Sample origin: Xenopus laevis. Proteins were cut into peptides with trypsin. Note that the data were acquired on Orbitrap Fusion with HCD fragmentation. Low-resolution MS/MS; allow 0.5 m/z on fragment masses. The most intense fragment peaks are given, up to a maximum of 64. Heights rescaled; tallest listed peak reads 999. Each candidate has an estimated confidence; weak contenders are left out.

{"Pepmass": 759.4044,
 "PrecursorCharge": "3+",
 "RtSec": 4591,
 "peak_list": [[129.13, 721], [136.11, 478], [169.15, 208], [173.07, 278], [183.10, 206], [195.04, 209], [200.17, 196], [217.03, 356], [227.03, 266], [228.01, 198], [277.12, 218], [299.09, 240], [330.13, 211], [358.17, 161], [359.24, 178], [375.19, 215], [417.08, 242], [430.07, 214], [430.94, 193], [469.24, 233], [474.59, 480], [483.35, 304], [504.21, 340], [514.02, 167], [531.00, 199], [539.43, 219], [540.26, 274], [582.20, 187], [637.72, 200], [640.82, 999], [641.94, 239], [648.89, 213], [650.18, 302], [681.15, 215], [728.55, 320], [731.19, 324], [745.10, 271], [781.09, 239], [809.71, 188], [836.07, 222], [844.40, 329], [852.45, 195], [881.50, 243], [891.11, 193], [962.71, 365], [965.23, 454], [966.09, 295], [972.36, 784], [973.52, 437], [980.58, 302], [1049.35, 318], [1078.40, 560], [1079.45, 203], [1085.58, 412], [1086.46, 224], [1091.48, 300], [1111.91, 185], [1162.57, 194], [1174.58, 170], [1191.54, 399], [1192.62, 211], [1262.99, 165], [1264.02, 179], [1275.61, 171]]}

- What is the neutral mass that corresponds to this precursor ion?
  The m/z less the proton mass (1.00728), all multiplied by 3, is 2275.191 Da.

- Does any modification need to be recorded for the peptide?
  No, there is none to report.

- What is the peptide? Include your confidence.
  #1 GHLDNISNNLLIGAINIENNK	0.99

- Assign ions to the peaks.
  972.36	y9
129.13	y1-H2O
1078.40	b10
965.23	b9
973.52	y9+i
1085.58	y10
1191.54	b11
504.21	y4
844.40	y7
731.19	y6
483.35	b9^2
650.18	b6
966.09	b9+i
540.26	b10^2
1086.46	y10+i
681.15	b13^2
375.19	y3
1192.62	b11+i
195.04	b2
1079.45	b10+i

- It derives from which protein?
  Aconitate hydratase, mitochondrial (aco2.L, Q9PUG0), residues 611 to 631 (not unique: other genes encoding it, 2).

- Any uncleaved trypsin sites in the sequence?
  None.

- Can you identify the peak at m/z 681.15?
  The ion b13^2 accounts for m/z 681.15: the first 13 residues (GHLDNISNNLLIG), charge 2+.